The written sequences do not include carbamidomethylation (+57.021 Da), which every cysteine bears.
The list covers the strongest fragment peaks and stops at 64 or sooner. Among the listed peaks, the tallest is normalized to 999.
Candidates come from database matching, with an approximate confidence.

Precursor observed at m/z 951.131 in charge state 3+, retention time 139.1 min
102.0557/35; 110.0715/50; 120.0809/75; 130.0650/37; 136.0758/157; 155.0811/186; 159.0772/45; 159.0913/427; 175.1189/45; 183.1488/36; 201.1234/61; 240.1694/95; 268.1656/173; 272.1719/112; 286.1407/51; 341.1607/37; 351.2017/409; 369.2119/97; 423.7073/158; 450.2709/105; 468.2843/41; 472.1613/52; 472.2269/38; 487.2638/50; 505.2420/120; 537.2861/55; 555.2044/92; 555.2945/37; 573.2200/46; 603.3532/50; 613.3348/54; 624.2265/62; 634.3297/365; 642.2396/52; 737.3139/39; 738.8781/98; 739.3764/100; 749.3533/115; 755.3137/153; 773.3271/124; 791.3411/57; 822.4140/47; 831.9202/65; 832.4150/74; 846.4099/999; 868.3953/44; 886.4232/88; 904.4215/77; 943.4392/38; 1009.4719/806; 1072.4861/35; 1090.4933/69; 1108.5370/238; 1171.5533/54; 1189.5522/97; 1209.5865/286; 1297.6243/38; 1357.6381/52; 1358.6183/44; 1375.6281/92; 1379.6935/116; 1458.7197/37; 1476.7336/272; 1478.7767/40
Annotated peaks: 102.0557 a1 | 120.0809 Imm-F | 136.0758 Imm-Y | 155.0811 int(PG) | 159.0772 int(GT) | 159.0913 Imm-W | 175.1189 y1 | 201.1234 int(SL) | 268.1656 int(PGL) | 272.1719 y2 | 286.1407 int(GEV) | 341.1607 int(WPG) | 369.2119 int(PGLT) | 423.7073 y7^2+ | 468.2843 int(PGLTV) | 472.1613 b5-H2O | 487.2638 y4 | 505.2420 y8^2+ | 573.2200 b6-H2O | 634.3297 y5 | 738.8781 y13^2+ | 739.3764 y13^2+ iso1 | 749.3533 y6 | 773.3271 b8-H2O | 791.3411 b8 | 831.9202 y14^2+ | 832.4150 y14^2+ iso1 | 846.4099 y7 | 886.4232 b9-H2O | 904.4215 b9 | 943.4392 b10-H2O | 1009.4719 y8 | 1072.4861 b11-H2O | 1090.4933 b11 | 1108.5370 y9 | 1171.5533 b12-H2O | 1189.5522 b12 | 1209.5865 y10 | 1357.6381 b13-H2O | 1375.6281 b13 | 1379.6935 y12 | 1458.7197 y13-H2O | 1476.7336 y13
Potential peptides: {"ESDGTTSLIGEVWPGLTVYPDFTNPR": 0.99}
Mods: none; Formula: C128H191N31O43; Calculated mass: 2850.3712 Da; Matched intensity: 80%; Bond coverage: 15 of 25; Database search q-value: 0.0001; Protein's organism: Mus musculus

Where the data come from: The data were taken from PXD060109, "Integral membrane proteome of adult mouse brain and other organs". This one is from Mus musculus. Sample details: genotype: wild type; material: intestine; extract: integral membrane fraction (carbonate-extracted); time: adult. The proteins had been digested by trypsin.